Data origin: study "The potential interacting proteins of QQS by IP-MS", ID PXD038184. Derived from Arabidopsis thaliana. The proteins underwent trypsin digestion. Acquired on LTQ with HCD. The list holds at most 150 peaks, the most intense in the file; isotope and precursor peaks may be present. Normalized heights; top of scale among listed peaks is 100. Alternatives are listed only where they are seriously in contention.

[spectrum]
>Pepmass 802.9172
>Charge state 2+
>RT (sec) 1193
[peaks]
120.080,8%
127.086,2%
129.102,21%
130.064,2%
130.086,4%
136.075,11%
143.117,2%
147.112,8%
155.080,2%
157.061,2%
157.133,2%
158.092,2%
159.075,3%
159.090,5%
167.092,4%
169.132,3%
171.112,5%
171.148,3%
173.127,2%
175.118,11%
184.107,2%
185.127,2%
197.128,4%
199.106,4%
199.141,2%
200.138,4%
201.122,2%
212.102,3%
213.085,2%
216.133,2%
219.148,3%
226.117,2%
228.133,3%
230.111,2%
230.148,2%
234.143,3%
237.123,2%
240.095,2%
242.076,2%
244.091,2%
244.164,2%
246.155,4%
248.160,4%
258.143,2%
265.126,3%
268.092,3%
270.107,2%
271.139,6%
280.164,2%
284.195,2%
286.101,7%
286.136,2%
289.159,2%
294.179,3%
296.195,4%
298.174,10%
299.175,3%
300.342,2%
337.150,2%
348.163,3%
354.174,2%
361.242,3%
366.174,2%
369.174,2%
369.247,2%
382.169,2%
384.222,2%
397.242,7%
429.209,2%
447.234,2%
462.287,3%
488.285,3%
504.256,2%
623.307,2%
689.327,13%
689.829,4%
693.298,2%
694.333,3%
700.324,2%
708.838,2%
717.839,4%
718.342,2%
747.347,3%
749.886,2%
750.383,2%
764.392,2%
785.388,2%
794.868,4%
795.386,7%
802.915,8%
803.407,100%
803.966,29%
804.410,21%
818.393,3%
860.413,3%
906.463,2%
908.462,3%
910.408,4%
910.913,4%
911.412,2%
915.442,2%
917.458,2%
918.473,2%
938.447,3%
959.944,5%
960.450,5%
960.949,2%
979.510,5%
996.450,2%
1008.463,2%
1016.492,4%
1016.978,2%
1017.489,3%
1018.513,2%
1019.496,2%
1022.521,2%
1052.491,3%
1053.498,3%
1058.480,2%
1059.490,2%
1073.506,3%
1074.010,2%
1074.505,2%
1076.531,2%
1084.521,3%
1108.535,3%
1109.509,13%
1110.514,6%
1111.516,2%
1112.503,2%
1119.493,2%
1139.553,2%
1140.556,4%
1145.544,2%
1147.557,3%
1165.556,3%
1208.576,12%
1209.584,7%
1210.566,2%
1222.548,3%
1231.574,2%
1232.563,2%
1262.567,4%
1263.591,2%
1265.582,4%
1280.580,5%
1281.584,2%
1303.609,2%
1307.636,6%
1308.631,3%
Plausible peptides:
* TPVVVGNC(+71.04)TGFAVNR: 70%
Observed mass: 1603.820 Da
Matched peaks: 175.118 y1+; 289.159 y2+; 938.447 y8+; 1052.491 y9+; 1109.509 y10+; 1208.576 y11+; 1307.636 y12+; 199.106 b2+; 298.174 b3+; 397.242 b4+; 158.092 y1-NH3+; 280.164 b3-H2O+; 171.112 a2+; 369.247 a4+; 802.915 precursor++; 271.139 internal VGN; 296.195 internal PVV; 120.080 F immonium; 299.175 b3+ iso1; 1053.498 y9+ iso1; 1110.514 y10+ iso1; 1111.516 y10+ iso2; 1209.584 y11+ iso1; 1308.631 y12+ iso1